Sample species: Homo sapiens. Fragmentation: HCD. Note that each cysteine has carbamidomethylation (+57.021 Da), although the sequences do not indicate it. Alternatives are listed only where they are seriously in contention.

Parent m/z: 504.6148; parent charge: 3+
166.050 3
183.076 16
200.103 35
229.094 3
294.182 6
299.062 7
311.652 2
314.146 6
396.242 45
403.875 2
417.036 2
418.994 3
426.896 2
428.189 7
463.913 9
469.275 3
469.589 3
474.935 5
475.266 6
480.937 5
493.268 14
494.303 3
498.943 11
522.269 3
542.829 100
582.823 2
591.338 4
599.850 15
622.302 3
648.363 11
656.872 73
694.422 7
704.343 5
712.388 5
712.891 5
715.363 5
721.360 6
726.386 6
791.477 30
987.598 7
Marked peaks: 542.829 = y10++, 656.872 = y12++, 396.242 = y7++, 200.103 = b2, 791.477 = y7, 183.076 = b2-NH3, 599.850 = y11++, 498.943 = parent-NH3+++, 648.363 = y12-NH3++, 987.598 = y9, 694.422 = y6, 428.189 = b4, 294.182 = PPV internal, 314.146 = b3, 721.360 = b7, 712.891 = y13-NH3++ 13C, 480.937 = y13+++, 712.388 = y13-NH3++, 591.338 = y11-NH3++, 229.094 = NN internal, 494.303 = y9++, 469.275 = y4
Proposed sequence: AQNNPPVPPKPQPK (0.99)
Modifications: none | Monoisotopic mass: 1510.8256 Da | Mass error: -2.0 ppm | Explained intensity: 83% | Bond coverage: 8 of 13 | Protein: Activity-dependent neuroprotector homeobox protein (ADNP, Q9H2P0) | Protein's organism: Homo sapiens | Precursor neutral mass: 1510.823 Da